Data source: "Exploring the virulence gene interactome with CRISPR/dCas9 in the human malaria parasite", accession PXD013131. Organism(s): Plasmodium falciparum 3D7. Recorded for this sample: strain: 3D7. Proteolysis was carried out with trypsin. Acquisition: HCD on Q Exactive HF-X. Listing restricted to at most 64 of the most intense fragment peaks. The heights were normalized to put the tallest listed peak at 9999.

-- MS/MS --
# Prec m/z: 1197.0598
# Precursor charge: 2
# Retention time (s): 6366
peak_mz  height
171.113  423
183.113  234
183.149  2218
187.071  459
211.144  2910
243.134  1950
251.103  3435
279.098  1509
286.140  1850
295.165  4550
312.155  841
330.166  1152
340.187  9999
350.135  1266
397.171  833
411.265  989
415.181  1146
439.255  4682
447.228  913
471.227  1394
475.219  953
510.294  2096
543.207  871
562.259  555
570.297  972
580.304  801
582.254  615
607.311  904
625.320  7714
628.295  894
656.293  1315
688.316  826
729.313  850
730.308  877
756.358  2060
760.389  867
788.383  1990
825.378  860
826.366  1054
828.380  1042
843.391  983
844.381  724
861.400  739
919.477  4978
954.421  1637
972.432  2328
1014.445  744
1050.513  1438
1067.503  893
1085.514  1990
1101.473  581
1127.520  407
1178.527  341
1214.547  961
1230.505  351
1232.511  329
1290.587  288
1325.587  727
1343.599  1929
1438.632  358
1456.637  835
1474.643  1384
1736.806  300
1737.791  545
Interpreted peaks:
- 243.134: b2+
- 286.140: int VAD
- 295.165: y2+
- 312.155: b3-H2O+
- 330.166: b3+
- 340.187: int PLE
- 350.135: int ADY
- 415.181: int EVAD
- 439.255: int PLEV
- 471.227: int EMPL
- 475.219: b4-H2O+
- 510.294: int PLEVA
- 543.207: int ESYY
- 625.320: int PLEVAD
- 628.295: a5+
- 656.293: b5+
- 826.366: b7-H2O+
- 919.477: y8+
- 954.421: b8-H2O+
- 972.432: b8+
- 1050.513: y9+
- 1067.503: b9-H2O+
- 1085.514: b9+
- 1214.547: b10+
- 1290.587: y11-H2O+
- 1325.587: b11-H2O+
- 1343.599: b11+
- 1456.637: b12-H2O+
- 1474.643: b12+
Hits:
1) IESYYSTQIEEMPLEVADYL [confident, 99%]
Chemical formula: C108H161N21O38S; Monoisotopic mass: 2392.1032 Da; Bond coverage: 9 of 19; Source protein: RNA helicase (PF3D7_1468700, Q8IKF0); Observed mass: 2392.105 Da; Order taken from the database: I1-E2, S6-Q8, P13-D18, Y19-L20